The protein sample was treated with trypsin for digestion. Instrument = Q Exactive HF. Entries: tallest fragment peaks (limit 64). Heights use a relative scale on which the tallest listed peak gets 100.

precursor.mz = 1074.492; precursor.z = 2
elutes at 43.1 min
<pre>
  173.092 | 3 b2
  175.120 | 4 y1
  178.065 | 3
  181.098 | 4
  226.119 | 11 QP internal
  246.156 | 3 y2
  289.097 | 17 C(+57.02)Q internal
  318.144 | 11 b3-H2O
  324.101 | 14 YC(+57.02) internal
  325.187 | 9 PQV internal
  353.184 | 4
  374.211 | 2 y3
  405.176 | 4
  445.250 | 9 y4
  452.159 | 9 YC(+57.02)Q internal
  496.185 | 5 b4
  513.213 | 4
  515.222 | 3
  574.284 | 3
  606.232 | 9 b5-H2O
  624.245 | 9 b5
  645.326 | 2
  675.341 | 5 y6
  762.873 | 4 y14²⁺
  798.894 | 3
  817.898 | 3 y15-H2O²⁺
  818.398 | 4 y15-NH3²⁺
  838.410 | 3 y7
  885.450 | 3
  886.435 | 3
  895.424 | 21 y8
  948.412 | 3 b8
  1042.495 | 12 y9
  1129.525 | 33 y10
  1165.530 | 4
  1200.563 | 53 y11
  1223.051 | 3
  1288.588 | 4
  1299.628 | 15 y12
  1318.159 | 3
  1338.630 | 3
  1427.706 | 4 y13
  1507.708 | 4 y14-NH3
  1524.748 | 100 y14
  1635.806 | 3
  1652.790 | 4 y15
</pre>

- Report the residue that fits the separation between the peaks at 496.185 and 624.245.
  The spacing comes out at 128.060. That corresponds to glutamine (Q), residue mass 128.059.

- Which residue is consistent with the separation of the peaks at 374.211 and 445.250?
  With a residue mass of 71.037, alanine (A) matches the gap of 71.039.

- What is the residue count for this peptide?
  Residue count: 19.

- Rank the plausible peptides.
  - ATYC(+57.02)QPQVASFGYTEAQAR: 0.99

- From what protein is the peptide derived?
  Dihydrolipoyl dehydrogenase (lpd, Q0RJR2), residues 334 to 352.